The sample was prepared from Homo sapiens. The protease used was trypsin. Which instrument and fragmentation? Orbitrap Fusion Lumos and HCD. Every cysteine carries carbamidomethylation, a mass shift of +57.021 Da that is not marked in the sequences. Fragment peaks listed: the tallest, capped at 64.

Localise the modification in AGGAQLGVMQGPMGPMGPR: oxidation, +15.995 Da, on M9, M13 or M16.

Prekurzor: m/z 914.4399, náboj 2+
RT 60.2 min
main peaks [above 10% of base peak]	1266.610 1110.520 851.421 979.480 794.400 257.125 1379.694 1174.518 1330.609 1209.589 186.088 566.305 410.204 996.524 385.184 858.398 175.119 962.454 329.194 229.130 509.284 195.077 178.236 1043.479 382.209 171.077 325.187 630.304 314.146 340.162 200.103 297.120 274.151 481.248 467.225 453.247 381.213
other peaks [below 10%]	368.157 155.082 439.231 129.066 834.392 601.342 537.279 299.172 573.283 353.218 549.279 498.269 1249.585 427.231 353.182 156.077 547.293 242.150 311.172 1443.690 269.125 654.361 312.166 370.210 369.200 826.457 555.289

The fragment evidence, y(5) at 573.283 and y(6) at 630.304, agrees with M16 but not with M13. y(6) at 630.304, y(8) at 858.398 and y(10) at 1043.479 will fit M16 but will not fit M9. The residue carrying it is M16: AGGAQLGVMQGPMGPM[Oxidation]GPR.

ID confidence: almost certain
What each peak is: b(2) (129.07), y(1) (175.12), b(3) (186.09), a(4) (229.13), b(4) (257.13), internal-QLG (299.17), y(3)-NH3 (312.17), internal-GGAQ (314.15), y(3) (329.19), b(5)-NH3 (368.16), internal-GAQL (370.21), b(5) (385.18), b(6) (498.27), y(5)-CH4SO (509.28), b(7)-H2O (537.28), b(7) (555.29), y(6)-CH4SO (566.31), y(5) (573.28), y(6) (630.30), b(8) (654.36), y(8)-CH4SO (794.40), y(9)-CH4SO (851.42), y(8) (858.40), y(10)-CH4SO (979.48), y(10) (1043.48), y(11)-CH4SO (1110.52), y(11) (1174.52), y(12)-CH4SO (1209.59), y(13)-CH4SO (1266.61), y(13) (1330.61), y(14)-CH4SO (1379.69), y(14) (1443.69)